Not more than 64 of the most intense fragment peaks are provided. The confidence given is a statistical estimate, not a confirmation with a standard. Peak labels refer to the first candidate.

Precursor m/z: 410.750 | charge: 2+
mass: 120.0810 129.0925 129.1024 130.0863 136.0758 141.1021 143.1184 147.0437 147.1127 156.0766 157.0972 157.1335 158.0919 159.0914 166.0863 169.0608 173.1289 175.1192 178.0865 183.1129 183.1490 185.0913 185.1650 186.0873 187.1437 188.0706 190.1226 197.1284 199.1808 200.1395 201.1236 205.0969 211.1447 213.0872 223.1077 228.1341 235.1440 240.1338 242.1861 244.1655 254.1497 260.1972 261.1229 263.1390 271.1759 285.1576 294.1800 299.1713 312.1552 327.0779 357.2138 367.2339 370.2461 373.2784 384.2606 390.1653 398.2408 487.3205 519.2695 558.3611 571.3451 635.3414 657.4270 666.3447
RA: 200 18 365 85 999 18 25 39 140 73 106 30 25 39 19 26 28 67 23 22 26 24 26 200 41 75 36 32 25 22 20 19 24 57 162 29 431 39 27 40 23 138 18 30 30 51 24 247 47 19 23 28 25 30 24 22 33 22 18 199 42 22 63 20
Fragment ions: 147.11 (y1) | 260.20 (y2) | 373.28 (y3) | 487.32 (y4) | 244.17 (y4++) | 558.36 (y5) | 657.43 (y6) | 263.14 (b2) | 129.10 (y1-H2O) | 130.09 (y1-NH3) | 242.19 (y2-H2O) | 235.14 (a2) | 158.09 (internal AN-CO) | 186.09 (internal AN) | 200.14 (internal NL-CO) | 228.13 (internal NL) | 285.16 (internal VAN) | 299.17 (internal ANL) | 398.24 (internal VANL) | 136.08 (imm(Y))
Candidates, best first:
#1 YVANLIK | very high
Modified residues: none
Chemical formula: C39H65N9O10
Calculated mass: 819.4854 Da
Matched intensity: 65%
Cleavages seen: 6 of 6
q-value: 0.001
Peptide ends: one end was not made by the enzyme
Residues the ladder does not order: none

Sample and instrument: Species: Mus musculus. Sample conditions: material: kidney mitochondrial membranes; genotype: Ndufs4 knockout (-/-); health: Leigh syndrome model; time: age 4-5 weeks. Digestion of the proteins employed trypsin. Acquisition details: instrument Q Exactive HF, fragmentation HCD.